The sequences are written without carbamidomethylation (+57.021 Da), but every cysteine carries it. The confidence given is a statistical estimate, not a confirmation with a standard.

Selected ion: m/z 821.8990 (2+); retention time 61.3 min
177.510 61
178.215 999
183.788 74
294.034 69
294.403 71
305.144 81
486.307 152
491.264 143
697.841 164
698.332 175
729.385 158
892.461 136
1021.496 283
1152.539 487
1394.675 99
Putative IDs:
1. TFK(gg)MEYENPITR - 0.99
Modifications: a diglycine remnant of ubiquitin on K3
Molecular formula: C72H111N19O23S
Explained intensity: 51%
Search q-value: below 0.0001
Measured neutral mass: 1641.783 Da
Order not shown by the fragments: T1-F2, E7-N8, P9-R12
Explained peaks: 486.307 y4, 729.385 y6, 892.461 y7, 1021.496 y8, 1152.539 y9, 1394.675 y10, 697.841 y10 2+, 491.264 b3

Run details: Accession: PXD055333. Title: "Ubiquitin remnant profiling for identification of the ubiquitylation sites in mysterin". The sample under study is from Homo sapiens. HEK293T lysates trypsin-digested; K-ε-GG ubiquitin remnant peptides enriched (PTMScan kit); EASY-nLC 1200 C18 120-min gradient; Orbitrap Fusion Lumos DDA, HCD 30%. Experimental condition: strain: HEK293T; material: cells; extract: K-ε-GG ubiquitin remnant peptide enrichment. For digestion, trypsin was used. Recorded with HCD fragmentation (instrument: Orbitrap Fusion Lumos).